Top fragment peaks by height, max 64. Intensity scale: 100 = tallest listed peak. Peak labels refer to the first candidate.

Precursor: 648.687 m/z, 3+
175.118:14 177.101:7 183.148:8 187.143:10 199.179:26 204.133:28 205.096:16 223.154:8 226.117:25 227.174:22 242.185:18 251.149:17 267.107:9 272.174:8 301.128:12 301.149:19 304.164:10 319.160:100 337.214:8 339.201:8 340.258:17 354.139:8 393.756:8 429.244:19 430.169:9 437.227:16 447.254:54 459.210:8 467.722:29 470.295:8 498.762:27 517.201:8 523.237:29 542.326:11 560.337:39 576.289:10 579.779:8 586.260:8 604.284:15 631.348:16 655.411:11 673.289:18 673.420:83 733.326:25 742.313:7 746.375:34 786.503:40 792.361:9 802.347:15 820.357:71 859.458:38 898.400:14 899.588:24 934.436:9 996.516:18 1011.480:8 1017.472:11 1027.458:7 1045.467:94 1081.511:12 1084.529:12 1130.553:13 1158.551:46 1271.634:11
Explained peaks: 204.133 -> y2, 319.160 -> y3, 447.254 -> y4, 560.337 -> y5, 673.420 -> y6, 337.214 -> y6^2, 786.503 -> y7, 393.756 -> y7^2, 899.588 -> y8, 205.096 -> b2, 304.164 -> b3, 604.284 -> b5, 733.326 -> b6, 820.357 -> b7, 459.210 -> b8^2, 1045.467 -> b9, 523.237 -> b9^2, 1158.551 -> b10, 579.779 -> b10^2, 1271.634 -> b11, 301.149 -> y3-H2O, 429.244 -> y4-H2O, 802.347 -> b7-H2O, 1027.458 -> b9-H2O, 177.101 -> a2, 576.289 -> a5, 792.361 -> a7, 1017.472 -> a9, 1130.553 -> a10, 199.179 -> internal-LI-CO, 226.117 -> internal-PQ, 227.174 -> internal-LI, 242.185 -> internal-IK, 267.107 -> internal-HE, 301.128 -> internal-YH, 339.201 -> internal-PQL, 340.258 -> internal-LIL, 354.139 -> internal-HES, 430.169 -> internal-YHE, 470.295 -> internal-LIKN[Deamidated], 517.201 -> internal-YHES
Candidate: FGVYHESPQLILIKN[Deamidated]GK
Confidence: moderate, 80%
Neutral mass: 1943.039 Da

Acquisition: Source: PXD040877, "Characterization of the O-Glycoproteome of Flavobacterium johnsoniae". The sample under study is from Flavobacterium johnsoniae UW101. The sample: strain: UW101; material: soluble fraction; extract: SDS-PAGE gel bands, trypsin digest. For digestion, trypsin was used. Acquisition was done on Orbitrap Fusion Lumos.